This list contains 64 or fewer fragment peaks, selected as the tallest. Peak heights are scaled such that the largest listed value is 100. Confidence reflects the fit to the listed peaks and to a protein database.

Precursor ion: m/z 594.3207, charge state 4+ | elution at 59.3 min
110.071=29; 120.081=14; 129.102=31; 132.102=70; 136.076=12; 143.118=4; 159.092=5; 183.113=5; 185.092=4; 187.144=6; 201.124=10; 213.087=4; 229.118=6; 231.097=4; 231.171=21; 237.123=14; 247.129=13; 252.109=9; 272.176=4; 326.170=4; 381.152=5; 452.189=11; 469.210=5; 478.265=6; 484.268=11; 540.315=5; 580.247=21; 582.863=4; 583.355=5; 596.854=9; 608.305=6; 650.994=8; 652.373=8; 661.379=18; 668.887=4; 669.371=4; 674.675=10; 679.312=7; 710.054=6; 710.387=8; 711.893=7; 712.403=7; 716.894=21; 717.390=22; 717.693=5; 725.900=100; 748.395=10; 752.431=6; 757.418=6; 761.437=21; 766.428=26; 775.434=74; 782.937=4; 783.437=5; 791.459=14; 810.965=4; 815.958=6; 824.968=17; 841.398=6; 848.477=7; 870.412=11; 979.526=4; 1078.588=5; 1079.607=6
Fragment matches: 132.102 is y1; 110.071 is Imm-H; 580.247 is b5; 791.459 is y13(2+); 247.129 is y2; 452.189 is b4; 748.395 is b19(3+); 252.109 is b2; 710.387 is b18(3+) M+1; 679.312 is b6; 848.477 is y14(2+); 229.118 is y2-H2O; 710.054 is b18(3+); 381.152 is b3; 159.092 is Imm-W; 979.526 is b16(2+)
Top hit: HNEAQVNPERKNLKWIGLDL (prob. 90%)
Modifications: none
Monoisotopic mass: 2373.2553 Da
Explained intensity: 27%
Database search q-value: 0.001
Organism: Homo sapiens

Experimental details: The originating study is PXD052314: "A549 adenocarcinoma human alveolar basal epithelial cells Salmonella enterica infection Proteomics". The study's record names Escherichia coli and Homo sapiens. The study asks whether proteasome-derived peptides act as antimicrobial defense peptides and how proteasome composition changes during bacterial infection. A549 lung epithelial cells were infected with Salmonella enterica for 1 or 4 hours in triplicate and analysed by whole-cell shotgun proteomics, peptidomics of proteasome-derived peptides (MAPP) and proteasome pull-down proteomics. Which protease was used? None; the peptides were measured undigested. Instrument = Orbitrap Exploris 480; fragmentation = HCD.